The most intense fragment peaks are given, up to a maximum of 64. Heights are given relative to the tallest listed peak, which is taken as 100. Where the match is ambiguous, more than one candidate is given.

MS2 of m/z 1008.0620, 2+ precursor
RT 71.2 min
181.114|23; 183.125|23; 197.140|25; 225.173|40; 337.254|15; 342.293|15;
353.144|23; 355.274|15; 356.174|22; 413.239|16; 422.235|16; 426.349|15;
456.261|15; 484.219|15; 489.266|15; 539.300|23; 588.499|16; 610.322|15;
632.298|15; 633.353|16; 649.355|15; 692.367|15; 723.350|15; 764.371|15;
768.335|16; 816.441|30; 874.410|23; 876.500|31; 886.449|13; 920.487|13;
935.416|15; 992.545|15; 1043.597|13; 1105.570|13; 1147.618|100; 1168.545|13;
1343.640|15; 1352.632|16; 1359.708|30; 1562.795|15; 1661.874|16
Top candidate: KLIVTTPDGVDINPLYTR
Confidence: 0.90
Other contenders: none found
Mods: none
Formula: C91H151N23O28
Protein match: Methylmalonyl-CoA mutase, N-terminal domain/subunit (Cgl1530, Q8NQA8)
Protein positions: 46-63
Organism: Corynebacterium glutamicum
Order not shown by the fragments: K1-I3, V4-T6, P7-D8, G9-D11, I12-R18
Assigned peaks: 337.254 [b_3-18], 355.274 [b_3], 876.500 [y_7], 1147.618 [y_10], 1359.708 [y_12]

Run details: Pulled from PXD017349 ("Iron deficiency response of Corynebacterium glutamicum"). Sample species: Corynebacterium glutamicum ATCC 13032. Conditions of this sample: strain: ATCC 13032; genotype: wild type; material: cells; medium: glucose minimal medium; time: late exponential phase; treatment: regular iron; dose: 36 µM iron. The enzyme used for digestion was trypsin. Measured on TripleTOF 6600.